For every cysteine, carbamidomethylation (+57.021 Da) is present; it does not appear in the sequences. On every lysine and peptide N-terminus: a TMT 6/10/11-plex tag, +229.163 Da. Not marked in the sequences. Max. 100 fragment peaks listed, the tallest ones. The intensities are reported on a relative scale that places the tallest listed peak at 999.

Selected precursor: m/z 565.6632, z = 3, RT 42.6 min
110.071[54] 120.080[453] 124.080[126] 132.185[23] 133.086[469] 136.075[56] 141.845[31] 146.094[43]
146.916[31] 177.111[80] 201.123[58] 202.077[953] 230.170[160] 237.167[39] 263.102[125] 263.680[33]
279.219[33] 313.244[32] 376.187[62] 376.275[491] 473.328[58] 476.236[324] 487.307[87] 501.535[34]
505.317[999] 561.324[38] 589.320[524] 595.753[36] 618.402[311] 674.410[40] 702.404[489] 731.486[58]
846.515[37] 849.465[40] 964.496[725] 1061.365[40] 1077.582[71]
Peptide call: MDIIFDLIEK (99%)
Modifications: only the fixed ones | Chemical formula: C73[13C]8H133N13[15N]2O21S | Precursor error: -3.1 ppm | Precursor neutral mass: 1693.968 Da | Residues the ladder does not order: M1-D2
Peak identities: 120.080 Imm-F | 230.170 whole tag | 263.102 int(FD) | 376.187 int(IFD) | 376.275 y1 | 476.236 b2 | 487.307 y2-H2O | 505.317 y2 | 561.324 a3 | 589.320 b3 | 618.402 y3 | 674.410 a4 | 702.404 b4 | 731.486 y4 | 846.515 y5 | 849.465 b5 | 964.496 b6 | 1077.582 b7

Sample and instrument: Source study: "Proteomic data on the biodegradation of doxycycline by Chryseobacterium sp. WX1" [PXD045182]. The sample was sourced from Chryseobacterium sp. P567. Conditions of this sample: strain: WX1; material: cells; time: 24 h; medium: doxycycline degradation medium. Proteolysis was carried out with trypsin. The instrument was Orbitrap Exploris 480, and the fragmentation method was HCD.